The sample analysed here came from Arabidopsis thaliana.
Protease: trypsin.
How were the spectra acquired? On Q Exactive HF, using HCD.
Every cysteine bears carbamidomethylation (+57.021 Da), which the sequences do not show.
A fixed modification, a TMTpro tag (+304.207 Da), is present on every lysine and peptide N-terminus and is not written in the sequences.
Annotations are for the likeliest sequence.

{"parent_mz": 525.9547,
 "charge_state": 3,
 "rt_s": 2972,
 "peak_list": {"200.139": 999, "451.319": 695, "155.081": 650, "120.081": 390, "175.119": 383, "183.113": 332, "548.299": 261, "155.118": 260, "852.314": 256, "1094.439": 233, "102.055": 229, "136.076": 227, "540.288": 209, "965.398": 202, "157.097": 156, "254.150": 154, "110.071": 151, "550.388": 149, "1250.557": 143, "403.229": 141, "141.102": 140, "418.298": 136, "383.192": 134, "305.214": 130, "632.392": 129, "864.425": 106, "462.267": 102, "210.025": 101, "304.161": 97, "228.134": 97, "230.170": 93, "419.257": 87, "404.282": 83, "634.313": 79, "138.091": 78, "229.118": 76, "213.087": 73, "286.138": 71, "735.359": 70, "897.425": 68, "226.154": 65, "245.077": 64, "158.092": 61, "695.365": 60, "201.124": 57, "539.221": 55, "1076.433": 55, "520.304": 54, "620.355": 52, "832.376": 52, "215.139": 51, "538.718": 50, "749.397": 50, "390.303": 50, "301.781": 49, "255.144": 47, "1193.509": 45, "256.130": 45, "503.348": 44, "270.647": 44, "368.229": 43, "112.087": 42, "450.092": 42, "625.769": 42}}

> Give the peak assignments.
m/z 102.06: Imm-E
m/z 120.08: Imm-F
m/z 305.21: whole tag
m/z 419.26: b1
m/z 451.32: y1
m/z 520.30: a2
m/z 548.30: b2
m/z 550.39: y2
m/z 695.37: b3
m/z 897.43: b5

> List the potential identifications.
NEFSDEVK - confident
Another precursor seems to contribute: IVDPDTGDSLSR, 3+, precursor 526.95. Ions: y1 175.12, y4 462.27, b3 632.39, y6 634.31, y7 735.36